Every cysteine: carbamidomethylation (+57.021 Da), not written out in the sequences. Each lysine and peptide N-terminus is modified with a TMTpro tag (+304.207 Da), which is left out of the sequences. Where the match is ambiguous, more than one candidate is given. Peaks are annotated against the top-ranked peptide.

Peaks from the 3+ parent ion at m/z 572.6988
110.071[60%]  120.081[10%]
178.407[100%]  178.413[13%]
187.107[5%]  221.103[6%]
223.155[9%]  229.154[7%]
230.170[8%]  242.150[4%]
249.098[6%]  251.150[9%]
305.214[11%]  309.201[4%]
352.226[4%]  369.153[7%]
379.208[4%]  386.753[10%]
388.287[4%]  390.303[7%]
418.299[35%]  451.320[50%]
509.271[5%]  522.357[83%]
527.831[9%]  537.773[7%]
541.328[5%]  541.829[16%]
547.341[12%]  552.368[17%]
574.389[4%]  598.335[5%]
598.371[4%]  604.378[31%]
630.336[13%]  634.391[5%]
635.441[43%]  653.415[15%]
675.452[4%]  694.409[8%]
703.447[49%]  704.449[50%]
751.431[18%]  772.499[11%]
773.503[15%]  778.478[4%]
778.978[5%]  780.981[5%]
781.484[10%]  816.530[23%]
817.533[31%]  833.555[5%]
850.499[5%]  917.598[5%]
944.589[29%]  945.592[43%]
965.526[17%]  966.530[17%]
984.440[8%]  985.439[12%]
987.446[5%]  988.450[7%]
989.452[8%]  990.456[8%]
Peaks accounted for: 451.320 (y1 +K), 522.357 (y2 +A), 635.441 (y3 +L), 772.499 (y4 +H), 386.753 (y4++), 418.299 (b1 +I), 604.378 (b2 +W), 703.447 (b3 +V), 816.530 (b4 +L), 944.589 (b5 +Q), 541.328 (b6++ +H), 390.303 (a1), 675.452 (a3), 223.155 (internal HL-CO), 242.150 (internal LQ), 251.150 (internal HL), 379.208 (internal LQH), 110.071 (imm(H)), 305.214 (tag ion)
Interpretation: IWVLQHLAK (prob. 99%)
Chemical formula: C70[13C]14H136N16[15N]4O17; Mass error: +0.1 ppm; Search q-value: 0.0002; Protein match: Protein prenyltransferase alpha subunit repeat-containing protein 1 (PTAR1, Q7Z6K3); Location: 202-210; Measured neutral mass: 1715.075 Da; Order taken from the database: none

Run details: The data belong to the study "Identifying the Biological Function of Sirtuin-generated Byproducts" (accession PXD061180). The sample analysed here came from Homo sapiens. Sample conditions: strain: HCT116; material: cell lysate; extract: soluble fraction after 48-58 °C heat gradient; multiplexed treatments: water control, O-acetyl-ADP-ribose, ADP-ribose, nicotinamide, NAD, AMP (1 mM each). Protease used: trypsin. The measurements used Orbitrap Fusion Lumos as the mass spectrometer and HCD for fragmentation.